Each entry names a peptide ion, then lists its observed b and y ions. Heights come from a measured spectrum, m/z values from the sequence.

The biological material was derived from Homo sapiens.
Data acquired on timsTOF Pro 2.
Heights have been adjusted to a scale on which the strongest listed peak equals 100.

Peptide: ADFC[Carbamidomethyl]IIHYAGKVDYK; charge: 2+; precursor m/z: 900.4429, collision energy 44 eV
310.176[46] (y2);
334.140[9] (b3);
425.203[52] (y3);
494.170[100] (b4);
524.271[51] (y4);
607.254[49] (b5);
652.366[41] (y5);
709.388[53] (y6);
720.339[54] (b6);
780.425[69] (y7);
857.397[23] (b7);
943.488[14] (y8);
1020.461[53] (b8);
1080.547[40] (y9);
1091.498[24] (b9);
1148.519[28] (b10);
1193.631[38] (y10);
1276.614[35] (b11);
1306.715[10] (y11);
1375.683[22] (b12);
1466.746[20] (y12);
1490.710[10] (b13)

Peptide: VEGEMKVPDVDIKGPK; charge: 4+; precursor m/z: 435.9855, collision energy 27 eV
301.187[61] (y3);
329.200[46] (y6^2+);
429.282[100] (y4);
484.774[65] (y9^2+);
542.366[17] (y5);
657.393[69] (y6);
674.318[39] (b6);
756.461[38] (y7);
871.488[72] (y8);
968.541[15] (y9);
1067.609[14] (y10)

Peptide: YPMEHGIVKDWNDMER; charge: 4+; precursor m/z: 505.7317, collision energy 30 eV
358.147[30] (b6^2+);
435.202[38] (y3);
483.193[12] (y7^2+);
550.229[100] (y4);
653.316[43] (y10^2+);
664.272[58] (y5);
681.827[34] (y11^2+);
850.351[64] (y6);
965.378[70] (y7);
1192.542[12] (y9);
1362.647[12] (y11)

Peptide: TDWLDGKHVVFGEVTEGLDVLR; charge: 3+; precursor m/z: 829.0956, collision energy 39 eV
387.271[66] (y3);
576.296[100] (b10^2+);
649.830[49] (b11^2+);
667.851[11] (y12^2+);
742.862[64] (b13^2+);
1151.584[36] (b10);
1187.627[23] (y11);
1298.653[23] (b11);
1334.695[34] (y12)

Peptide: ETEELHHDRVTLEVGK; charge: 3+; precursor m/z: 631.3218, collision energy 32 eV
303.203[48] (y3);
360.140[7] (b3);
432.245[23] (y4);
451.277[54] (y8^2+);
489.183[7] (b4);
508.790[100] (y9^2+);
574.260[43] (b9^2+);
577.320[33] (y10^2+);
602.267[7] (b5);
645.849[54] (y11^2+);
646.377[6] (y6);
702.391[8] (y12^2+);
739.326[13] (b6);
766.913[30] (y13^2+);
795.381[18] (b13^2+);
831.434[26] (y14^2+);
844.916[23] (b14^2+);
1153.632[6] (y10)

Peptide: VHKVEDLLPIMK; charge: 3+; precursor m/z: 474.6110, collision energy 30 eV
237.135[82] (b2);
278.153[100] (y2);
391.237[99] (y3);
464.298[14] (b4);
488.290[34] (y4);
593.341[47] (b5);
601.374[18] (y5);
821.452[14] (b7)

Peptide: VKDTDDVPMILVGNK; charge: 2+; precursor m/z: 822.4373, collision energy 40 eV
228.171[32] (b2);
261.156[50] (y2);
318.177[64] (y3);
343.198[79] (b3);
417.246[100] (y4);
444.245[6] (b4);
530.330[45] (y5);
559.272[66] (b5);
643.414[7] (y6);
674.299[41] (b6);
773.368[33] (b7);
774.454[25] (y7);
870.420[17] (b8);
871.507[63] (y8);
970.575[14] (y9);
1001.461[13] (b9);
1085.602[8] (y10);
1114.545[41] (b10);
1200.629[29] (y11);
1227.629[15] (b11);
1301.677[25] (y12);
1326.697[6] (b12);
1416.704[35] (y13)

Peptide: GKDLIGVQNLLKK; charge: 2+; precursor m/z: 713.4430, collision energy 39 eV
275.208[83] (y2);
301.151[38] (b3);
388.292[100] (y3);
414.235[80] (b4);
501.376[83] (y4);
527.319[20] (b5);
584.340[40] (b6);
615.419[91] (y5);
683.409[40] (b7);
743.477[17] (y6);
842.546[92] (y7);
899.567[94] (y8);
925.510[17] (b9);
1012.651[15] (y9);
1125.735[17] (y10);
1240.762[17] (y11)

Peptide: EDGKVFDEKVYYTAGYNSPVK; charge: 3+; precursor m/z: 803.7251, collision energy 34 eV
430.193[61] (b4);
468.743[28] (y9^2+);
544.309[44] (y5);
574.285[100] (b10^2+);
655.817[69] (b11^2+);
676.330[43] (b6);
707.372[40] (y6);
745.388[82] (y13^2+);
764.394[11] (y7);
787.872[26] (b13^2+);
791.357[11] (b7);
809.909[13] (y14^2+);
823.391[87] (b14^2+);
835.431[41] (y8);
920.400[30] (b8);
936.479[56] (y9);
940.957[30] (y16^2+);
1048.495[51] (b9);
1099.542[10] (y10);
1147.563[14] (b10);
1262.605[44] (y11);
1361.674[29] (y12)

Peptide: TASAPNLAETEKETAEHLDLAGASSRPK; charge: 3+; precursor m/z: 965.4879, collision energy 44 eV
557.814[14] (y11^2+);
574.331[29] (y5);
702.389[45] (y7);
722.352[15] (b14^2+);
773.426[12] (y8);
855.421[45] (b9);
886.510[13] (y9);
956.468[100] (b10);
969.998[13] (y18^2+);
1001.537[26] (y10);
1004.977[33] (b19^2+);
1020.521[65] (y19^2+);
1061.519[36] (b20^2+);
1085.043[13] (y20^2+);
1085.511[27] (b11);
1097.037[74] (b21^2+);
1120.561[79] (y21^2+);
1251.680[26] (y12);
1282.651[14] (y24^2+);
1318.170[13] (y25^2+);
1361.686[68] (y26^2+);
1552.808[35] (y15)

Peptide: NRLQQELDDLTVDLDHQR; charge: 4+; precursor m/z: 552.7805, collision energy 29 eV
278.135[11] (y4^2+);
384.235[70] (b3);
392.191[88] (y6^2+);
440.236[69] (y3);
512.294[29] (b4);
555.263[77] (y4);
640.353[17] (b5);
668.347[27] (y5);
720.360[11] (y12^2+);
769.395[100] (b6);
783.374[57] (y6);
882.443[30] (y7)

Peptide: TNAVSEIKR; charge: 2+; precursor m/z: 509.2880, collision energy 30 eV
287.135[14] (b3);
303.214[25] (y2);
386.203[14] (b4);
416.298[17] (y3);
545.341[8] (y4);
632.373[100] (y5);
731.441[37] (y6);
802.478[33] (y7);
916.521[3] (y8)

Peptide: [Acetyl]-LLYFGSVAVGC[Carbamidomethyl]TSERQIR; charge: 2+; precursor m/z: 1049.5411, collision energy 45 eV
432.249[44] (b3);
636.339[75] (b5);
701.405[80] (y5);
1049.516[90] (y8);
1049.567[98] (b10);
1205.606[66] (y10);
1276.643[59] (y11);
1375.711[36] (y12);
1666.833[100] (y15)

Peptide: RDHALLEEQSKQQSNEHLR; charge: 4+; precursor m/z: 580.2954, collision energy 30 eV
272.135[13] (b2);
288.203[28] (y2);
297.161[14] (b5^2+);
353.703[49] (b6^2+);
409.194[26] (b3);
418.225[29] (b7^2+);
425.262[11] (y3);
480.231[100] (b4);
554.305[37] (y4);
570.299[23] (y9^2+);
590.291[48] (b10^2+);
593.315[22] (b5);
613.815[24] (y10^2+);
668.347[6] (y5);
677.845[24] (y11^2+);
706.399[5] (b6);
718.368[17] (b12^2+);
755.379[19] (y6);
883.438[7] (y7);
947.456[29] (b16^2+);
955.490[5] (y16^2+);
1011.497[28] (y8);
1226.624[7] (y10)